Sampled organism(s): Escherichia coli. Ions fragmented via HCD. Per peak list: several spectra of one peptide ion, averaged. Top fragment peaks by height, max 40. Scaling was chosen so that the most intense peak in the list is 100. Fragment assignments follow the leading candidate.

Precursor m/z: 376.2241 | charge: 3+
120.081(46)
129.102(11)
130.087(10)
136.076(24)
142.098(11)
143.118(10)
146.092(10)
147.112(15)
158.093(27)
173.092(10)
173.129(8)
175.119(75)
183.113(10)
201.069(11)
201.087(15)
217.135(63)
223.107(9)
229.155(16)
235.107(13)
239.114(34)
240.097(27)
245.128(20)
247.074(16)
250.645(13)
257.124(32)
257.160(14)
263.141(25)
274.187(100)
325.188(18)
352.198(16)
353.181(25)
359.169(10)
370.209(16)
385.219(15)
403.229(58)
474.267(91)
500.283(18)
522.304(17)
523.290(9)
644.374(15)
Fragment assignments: 175.119 [y1] | 274.187 [y2] | 403.229 [y3] | 474.267 [y4] | 644.374 [y6] | 257.124 [b2] | 370.209 [b3] | 158.093 [y1-NH3] | 257.160 [y2-NH3] | 385.219 [y3-H2O] | 239.114 [b2-H2O] | 240.097 [b2-NH3] | 352.198 [b3-H2O] | 353.181 [b3-NH3] | 522.304 [b5-H2O] | 523.290 [b5-NH3] | 173.092 [int(AE-CO)] | 201.087 [int(AE)]
What it could be:
* QQIIGLAEVR (99%)
Modified residues: none
Elemental formula: C49H87N15O15
Monoisotopic mass: 1125.6506 Da
Matched intensity: 61%
From protein: Translation initiation factor IF-2 (infB, P0A705)
Organism: Escherichia coli
Stretches of unproven order: G5-L6